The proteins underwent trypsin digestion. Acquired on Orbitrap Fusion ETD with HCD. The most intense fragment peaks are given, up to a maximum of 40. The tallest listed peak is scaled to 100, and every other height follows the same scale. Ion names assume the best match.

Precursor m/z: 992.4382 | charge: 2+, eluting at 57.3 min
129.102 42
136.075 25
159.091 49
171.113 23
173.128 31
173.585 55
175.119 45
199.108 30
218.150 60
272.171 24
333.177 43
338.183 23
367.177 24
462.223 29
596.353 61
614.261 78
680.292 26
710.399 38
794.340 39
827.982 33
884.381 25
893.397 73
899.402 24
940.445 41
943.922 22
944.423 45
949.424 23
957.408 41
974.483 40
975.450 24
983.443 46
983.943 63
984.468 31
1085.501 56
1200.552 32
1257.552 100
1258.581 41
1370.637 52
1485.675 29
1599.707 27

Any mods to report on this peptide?
No, nothing to report.

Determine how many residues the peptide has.
The peptide is 17 residues long.

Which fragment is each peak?
y_2 +AK (218.150) | y_3 +D (333.177) | y_4 +E (462.223) | y_6 +SM (680.292) | y_7 +N (794.340) | y_8 +Y (957.408) | y_9 +K (1085.501) | y_11 +GD (1257.552) | y_12 +L (1370.637) | y_13 +D (1485.675) | y_14 +N (1599.707) | y_15++ +W (893.397) | y_16++ +T (943.922) | b_2 +PT (199.108) | b_5 +WND (614.261) | b_8 +LGD (899.402) | y_1-H2O (129.102) | b_3-H2O (367.177) | a_2 (171.113) | p-H2O++ (983.443) | p-NH3++ (983.943) | immonium Y (136.075) | immonium W (159.091) | y_16++ iso1 (944.423)

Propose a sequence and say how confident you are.
PTWNDLGDKYNSMEDAK
Reliability: firm, 99%

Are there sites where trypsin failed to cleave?
The sequence shows 1: after K9.

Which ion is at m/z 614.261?
The ion observed at m/z 614.261 is b_5. It represents the first 5 residues (PTWND), charge 1+.